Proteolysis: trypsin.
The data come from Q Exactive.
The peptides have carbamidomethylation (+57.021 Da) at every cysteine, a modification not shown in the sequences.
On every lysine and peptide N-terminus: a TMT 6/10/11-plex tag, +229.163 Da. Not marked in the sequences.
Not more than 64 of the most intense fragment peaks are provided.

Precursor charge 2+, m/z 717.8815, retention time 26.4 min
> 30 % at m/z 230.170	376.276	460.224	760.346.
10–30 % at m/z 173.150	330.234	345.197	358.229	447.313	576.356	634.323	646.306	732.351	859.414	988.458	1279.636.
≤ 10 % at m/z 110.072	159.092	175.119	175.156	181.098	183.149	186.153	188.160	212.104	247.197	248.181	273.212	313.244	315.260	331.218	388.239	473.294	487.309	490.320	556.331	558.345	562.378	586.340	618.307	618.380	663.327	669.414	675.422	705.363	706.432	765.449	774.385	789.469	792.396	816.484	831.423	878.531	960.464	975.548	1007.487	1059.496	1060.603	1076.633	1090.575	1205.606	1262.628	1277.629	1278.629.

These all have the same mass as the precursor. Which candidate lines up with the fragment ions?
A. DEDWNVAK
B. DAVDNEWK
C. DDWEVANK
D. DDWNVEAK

Candidate D.

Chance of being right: 99%
Labelled peaks:
* 376.276 = y1
* 447.313 = y2
* 576.356 = y3
* 675.422 = y4
* 789.469 = y5
* 975.548 = y6
* 1090.575 = y7
* 345.197 = b1
* 460.224 = b2
* 646.306 = b3
* 760.346 = b4
* 859.414 = b5
* 988.458 = b6
* 1059.496 = b7
* 558.345 = y3-H2O
* 618.307 = a3
* 732.351 = a4
* 831.423 = a5
* 960.464 = a6
* 159.092 = imm W
* 230.170 = whole tag